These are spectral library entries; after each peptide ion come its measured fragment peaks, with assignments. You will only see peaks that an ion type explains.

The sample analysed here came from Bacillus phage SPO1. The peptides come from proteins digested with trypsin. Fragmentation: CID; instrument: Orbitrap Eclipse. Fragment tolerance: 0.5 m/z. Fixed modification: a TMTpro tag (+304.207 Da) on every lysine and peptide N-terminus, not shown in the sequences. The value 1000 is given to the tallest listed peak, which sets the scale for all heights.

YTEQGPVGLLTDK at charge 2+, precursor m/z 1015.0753
* 451.17=1000 <y1>
* 452.06=240 <y1 isotope>
* 468.25=262 <b1>
* 565.97=147 <y2>
* 667.17=435 <y3>
* 698.30=119 <b3>
* 781.07=422 <y12 2+>
* 826.12=286 <b4>
* 883.05=271 <b5>
* 950.32=365 <y6>
* 1146.34=146 <y8>
* 1249.27=115 <b9>
* 1362.56=219 <b10>
* 1578.40=166 <b12>
Assignment confidence: 99%